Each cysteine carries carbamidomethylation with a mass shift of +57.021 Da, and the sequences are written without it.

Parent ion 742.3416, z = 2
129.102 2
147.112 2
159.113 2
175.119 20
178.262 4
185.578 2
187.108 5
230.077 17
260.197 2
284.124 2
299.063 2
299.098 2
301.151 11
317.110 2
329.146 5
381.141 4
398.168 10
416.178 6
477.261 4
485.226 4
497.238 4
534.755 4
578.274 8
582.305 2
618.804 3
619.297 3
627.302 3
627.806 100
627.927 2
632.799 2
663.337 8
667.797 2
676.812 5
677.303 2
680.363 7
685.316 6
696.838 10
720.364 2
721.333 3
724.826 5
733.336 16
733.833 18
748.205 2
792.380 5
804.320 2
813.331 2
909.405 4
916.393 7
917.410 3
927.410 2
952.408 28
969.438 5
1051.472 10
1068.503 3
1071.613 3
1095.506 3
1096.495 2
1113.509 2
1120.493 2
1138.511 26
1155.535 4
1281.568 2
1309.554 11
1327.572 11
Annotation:
mz,ion
159.113,internal-VS-CO
175.119,y(1)
187.108,internal-VS
230.077,b(3)
301.151,a(4)
329.146,b(4)
398.168,b(5)-H2O
416.178,b(5)
477.261,y(3)-NH3
485.226,y(6)++
497.238,b(6)-H2O
534.755,y(7)++
578.274,y(8)++
618.804,y(9)-H2O++
619.297,y(9)-NH3++
627.806,y(9)++
663.337,y(4)-NH3
676.812,y(10)-NH3++
680.363,y(4)
685.316,y(10)++
733.336,parent-H2O++
733.833,parent-NH3++
792.380,y(5)-NH3
804.320,b(8)
952.408,y(6)-NH3
969.438,y(6)
1051.472,y(7)-NH3
1068.503,y(7)
1138.511,y(8)-NH3
1155.535,y(8)
1281.568,a(11)
1309.554,b(11)
First choice: GGDVSVCEWYRR
Assignment confidence: secure, 99%
Also possible: -
Error: +0.8 ppm; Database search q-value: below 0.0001; Protein: Cytochrome c oxidase subunit 6B1 (Cox6b1, P56391); Species: Mus musculus

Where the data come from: Taxon: Mus musculus. Sample details: material: kidney; time: adult; extract: 80S ribosome (monosome) proteins. Enzymatic digestion was performed using trypsin. Instrument used: Orbitrap Fusion Lumos. Fragmentation used: HCD.